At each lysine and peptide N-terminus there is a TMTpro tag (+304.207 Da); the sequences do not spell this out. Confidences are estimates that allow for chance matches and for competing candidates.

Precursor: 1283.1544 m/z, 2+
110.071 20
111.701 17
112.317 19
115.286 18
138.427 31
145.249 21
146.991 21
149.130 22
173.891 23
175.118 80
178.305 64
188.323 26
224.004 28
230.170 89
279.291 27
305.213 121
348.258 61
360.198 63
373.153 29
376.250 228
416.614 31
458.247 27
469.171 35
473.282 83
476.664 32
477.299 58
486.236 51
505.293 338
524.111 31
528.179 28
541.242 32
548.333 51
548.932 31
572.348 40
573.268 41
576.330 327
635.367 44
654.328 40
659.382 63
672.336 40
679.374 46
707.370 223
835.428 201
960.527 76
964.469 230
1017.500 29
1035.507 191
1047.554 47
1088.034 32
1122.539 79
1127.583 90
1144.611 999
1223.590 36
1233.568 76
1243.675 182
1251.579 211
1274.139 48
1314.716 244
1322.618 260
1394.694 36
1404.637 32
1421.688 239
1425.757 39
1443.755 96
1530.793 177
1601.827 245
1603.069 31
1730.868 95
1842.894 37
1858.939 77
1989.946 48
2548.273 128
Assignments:
y1 +R: 175.118
y3 +GQ: 360.198
y4 +L: 473.282
y5 +V: 572.348
y6 +S: 659.382
y9 +GML: 960.527
y10 +S: 1047.554
y11 +P: 1144.611
y12 +V: 1243.675
y13 +A: 1314.716
y14 +E: 1443.755
y15 +S: 1530.793
y16 +A: 1601.827
y17 +E: 1730.868
y18 +Q: 1858.939
b1 +A: 376.250
b2 +E: 505.293
b3 +A: 576.330
b4 +M: 707.370
b5 +Q: 835.428
b6 +E: 964.469
b7 +A: 1035.507
b8 +S: 1122.539
b9 +E: 1251.579
b10 +A: 1322.618
b11 +V: 1421.688
y11-NH3: 1127.583
y14-H2O: 1425.757
b7-H2O: 1017.500
b9-H2O: 1233.568
a1: 348.258
a2: 477.299
a3: 548.333
a4: 679.374
a9: 1223.590
p-H2O++: 1274.139
internal PSGM: 373.153
internal PSGML: 486.236
internal PSGMLS: 573.268
whole tag: 305.213
Best candidate: AEAMQEASEAVPSGMLSVLGQR
Match probability: 0.99
Modifications: only the fixed ones; Molecular formula: C101[13C]7H182N28[15N]2O37S2; Error: +1.7 ppm; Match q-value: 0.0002; Protein: Malonyl-CoA-acyl carrier protein transacylase, mitochondrial (Mcat, Q8R3F5); Location: 177-198; Species: Mus musculus; Precursor neutral mass: 2564.294 Da; Order taken from the database: G14-L16, G20-Q21

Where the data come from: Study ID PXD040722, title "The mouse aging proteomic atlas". The sample derives from Mus musculus. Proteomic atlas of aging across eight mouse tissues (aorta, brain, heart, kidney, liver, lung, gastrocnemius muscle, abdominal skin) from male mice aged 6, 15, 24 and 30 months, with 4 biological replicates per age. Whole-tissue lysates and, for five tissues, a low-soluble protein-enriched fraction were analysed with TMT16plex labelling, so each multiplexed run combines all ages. The sample: strain: C57BL/6J; genotype: wild type; mixed in run: ages 6, 15, 24 and 30 months. The digest was prepared with trypsin. MS/MS acquired on Orbitrap Fusion Lumos.